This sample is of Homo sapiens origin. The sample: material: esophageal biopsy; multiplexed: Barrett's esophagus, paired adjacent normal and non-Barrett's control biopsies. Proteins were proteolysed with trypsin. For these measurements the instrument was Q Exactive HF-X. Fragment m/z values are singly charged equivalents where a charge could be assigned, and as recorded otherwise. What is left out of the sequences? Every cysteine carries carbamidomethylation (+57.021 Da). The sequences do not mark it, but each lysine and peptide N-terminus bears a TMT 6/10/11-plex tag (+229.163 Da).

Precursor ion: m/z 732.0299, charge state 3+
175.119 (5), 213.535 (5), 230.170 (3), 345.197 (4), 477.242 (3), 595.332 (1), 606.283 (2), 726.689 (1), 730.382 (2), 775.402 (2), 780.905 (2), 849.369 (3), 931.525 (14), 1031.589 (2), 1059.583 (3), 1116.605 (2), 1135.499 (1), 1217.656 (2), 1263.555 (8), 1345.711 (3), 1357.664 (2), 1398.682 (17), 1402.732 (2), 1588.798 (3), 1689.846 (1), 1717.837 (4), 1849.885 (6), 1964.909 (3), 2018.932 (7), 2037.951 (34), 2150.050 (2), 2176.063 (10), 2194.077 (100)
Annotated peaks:
175.119  y1
477.242  y4
606.283  y5
849.369  y8
1135.499  y11
1263.555  y13
1849.885  y17
345.197  b1
931.525  b5
1059.583  b7
1116.605  b8
1217.656  b9
1345.711  b10
1402.732  b11
730.382  b12 2+
1588.798  b13
1717.837  b14
1031.589  a7
1689.846  a14
2194.077  precursor
230.170  whole tag
Suggested sequence: DGGKDGAGTQGGEESQSR
Reliability: near certain
Other possibilities: none close
Mods: only the fixed ones
Elemental formula: C81[13C]8H146N26[15N]2O36
Calculated mass: 2193.0664 Da
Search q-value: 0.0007
Source protein: E3 ubiquitin-protein ligase TRIM56 (TRIM56, Q9BRZ2)
Protein's organism: Homo sapiens
Order not fixed by the main ion series: G2-D5, G6-A7, S15-S17